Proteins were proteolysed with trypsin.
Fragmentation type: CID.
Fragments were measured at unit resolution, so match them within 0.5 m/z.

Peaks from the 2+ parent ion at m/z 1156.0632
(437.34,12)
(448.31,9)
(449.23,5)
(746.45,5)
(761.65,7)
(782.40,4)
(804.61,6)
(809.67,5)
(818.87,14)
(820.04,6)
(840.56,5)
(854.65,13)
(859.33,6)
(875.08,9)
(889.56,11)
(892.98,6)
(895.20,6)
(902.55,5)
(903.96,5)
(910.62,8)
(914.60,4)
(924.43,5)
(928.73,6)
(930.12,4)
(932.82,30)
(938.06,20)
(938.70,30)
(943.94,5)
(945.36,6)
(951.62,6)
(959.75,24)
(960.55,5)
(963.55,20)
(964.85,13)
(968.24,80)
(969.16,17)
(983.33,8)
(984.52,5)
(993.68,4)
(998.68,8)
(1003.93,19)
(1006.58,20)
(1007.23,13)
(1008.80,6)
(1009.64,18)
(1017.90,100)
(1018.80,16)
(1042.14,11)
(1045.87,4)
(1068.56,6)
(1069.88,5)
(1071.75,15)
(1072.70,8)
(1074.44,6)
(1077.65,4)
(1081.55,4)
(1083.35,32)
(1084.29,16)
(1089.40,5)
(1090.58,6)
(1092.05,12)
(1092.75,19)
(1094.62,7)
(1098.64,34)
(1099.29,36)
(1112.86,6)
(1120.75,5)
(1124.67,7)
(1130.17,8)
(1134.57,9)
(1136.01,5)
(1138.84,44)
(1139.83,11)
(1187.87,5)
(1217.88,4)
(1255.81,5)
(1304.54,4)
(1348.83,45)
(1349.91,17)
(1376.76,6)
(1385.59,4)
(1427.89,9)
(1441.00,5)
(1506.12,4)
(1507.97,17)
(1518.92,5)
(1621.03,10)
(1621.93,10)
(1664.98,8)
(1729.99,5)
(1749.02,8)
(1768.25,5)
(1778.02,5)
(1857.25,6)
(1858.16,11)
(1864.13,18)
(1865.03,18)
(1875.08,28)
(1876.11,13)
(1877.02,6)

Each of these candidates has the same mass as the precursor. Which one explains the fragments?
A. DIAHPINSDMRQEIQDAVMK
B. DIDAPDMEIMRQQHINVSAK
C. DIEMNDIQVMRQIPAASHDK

A

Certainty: very high
Labelled peaks: y4 = 448.31, y7 = 804.61, y10 = 1217.88, y11 = 1348.83, y14 = 1664.98, y15 = 1778.02, y15^2+ = 889.56, y16 = 1875.08, y16^2+ = 938.06, y17^2+ = 1006.58, y18^2+ = 1042.14, y19^2+ = 1098.64, b4 = 437.34, b7 = 761.65, b9 = 963.55, b10 = 1094.62, b13 = 1507.97, b14 = 1621.03, b15 = 1749.02, b15^2+ = 875.08, b16 = 1864.13, b16^2+ = 932.82, b17^2+ = 968.24, b18^2+ = 1017.90, b19^2+ = 1083.35, b10-NH3 = 1077.65, y11 isotope = 1349.91, b14 isotope = 1621.93, b16 isotope = 1865.03, y16 isotope = 1876.11